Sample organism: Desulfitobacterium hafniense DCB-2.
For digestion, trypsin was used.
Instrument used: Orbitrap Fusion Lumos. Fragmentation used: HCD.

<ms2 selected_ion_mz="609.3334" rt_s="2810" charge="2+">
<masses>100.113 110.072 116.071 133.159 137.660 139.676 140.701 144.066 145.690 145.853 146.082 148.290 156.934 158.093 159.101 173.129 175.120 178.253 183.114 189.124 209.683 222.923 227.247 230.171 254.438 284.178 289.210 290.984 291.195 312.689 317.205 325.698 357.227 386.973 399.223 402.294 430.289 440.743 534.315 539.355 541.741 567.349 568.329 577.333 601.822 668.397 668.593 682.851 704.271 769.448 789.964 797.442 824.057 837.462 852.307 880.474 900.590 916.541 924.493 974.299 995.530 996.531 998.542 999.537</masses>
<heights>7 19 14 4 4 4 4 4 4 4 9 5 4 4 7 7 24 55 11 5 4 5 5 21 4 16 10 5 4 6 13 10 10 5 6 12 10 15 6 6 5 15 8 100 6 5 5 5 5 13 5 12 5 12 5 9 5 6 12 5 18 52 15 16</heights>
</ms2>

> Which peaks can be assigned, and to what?
175.120 -> y1 | 317.205 -> b1 | 430.289 -> b2 | 567.349 -> b3 | 668.397 -> b4 | 797.442 -> b5 | 399.223 -> b5++ | 158.093 -> y1-NH3 | 357.227 -> y3-CH4SO | 837.462 -> y7-CH4SO | 325.698 -> b4-H2O++ | 880.474 -> b6-CH4SO | 289.210 -> a1 | 402.294 -> a2 | 539.355 -> a3 | 769.448 -> a5 | 577.333 -> parent-CH4SO++ | 110.072 -> immonium H | 230.171 -> intact tag

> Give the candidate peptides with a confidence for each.
[TMT6plex]-SLHTEM[Oxidation]VR
How sure: near certain, 99%

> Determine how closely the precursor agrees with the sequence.
Theory gives m/z 609.3291; the error is then +7.0 ppm.

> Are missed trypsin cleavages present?
No missed sites.